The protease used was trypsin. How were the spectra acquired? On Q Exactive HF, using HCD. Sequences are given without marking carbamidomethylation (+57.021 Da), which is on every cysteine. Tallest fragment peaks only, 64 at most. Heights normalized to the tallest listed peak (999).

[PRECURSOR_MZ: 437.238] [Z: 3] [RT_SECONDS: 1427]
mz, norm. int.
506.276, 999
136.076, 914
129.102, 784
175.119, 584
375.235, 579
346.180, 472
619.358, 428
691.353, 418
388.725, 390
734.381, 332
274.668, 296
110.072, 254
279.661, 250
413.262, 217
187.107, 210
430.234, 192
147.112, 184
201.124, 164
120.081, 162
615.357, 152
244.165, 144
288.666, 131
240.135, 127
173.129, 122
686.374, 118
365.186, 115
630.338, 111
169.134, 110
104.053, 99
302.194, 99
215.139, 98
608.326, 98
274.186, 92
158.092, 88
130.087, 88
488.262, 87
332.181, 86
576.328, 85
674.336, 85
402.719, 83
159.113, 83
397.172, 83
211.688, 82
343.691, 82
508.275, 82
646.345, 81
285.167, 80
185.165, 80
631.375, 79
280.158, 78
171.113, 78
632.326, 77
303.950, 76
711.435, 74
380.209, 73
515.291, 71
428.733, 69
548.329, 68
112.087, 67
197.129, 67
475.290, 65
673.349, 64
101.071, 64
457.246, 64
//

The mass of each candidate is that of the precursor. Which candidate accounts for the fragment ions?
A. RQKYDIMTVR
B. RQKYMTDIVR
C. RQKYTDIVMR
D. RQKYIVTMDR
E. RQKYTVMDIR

Final answer: A, RQKYDIMTVR. In terms of matched b and y ions, the counts are 13 for A, 7 for B, 6 for C, 6 for D and 7 for E.

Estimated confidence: 99%
Peak assignments:
101.07,Q immonium
104.05,M immonium
112.09,R-NH3 immonium
136.08,Y immonium
158.09,y1-NH3
173.13,internal-TV-CO
175.12,y1
201.12,internal-TV
274.19,y2
279.66,b4-H2O^2
285.17,b2
288.67,b4^2
346.18,b5^2
375.24,y3
402.72,b6^2
413.26,b3
488.26,y4-H2O
506.28,y4
548.33,a4
576.33,b4
619.36,y5
691.35,b5
734.38,y6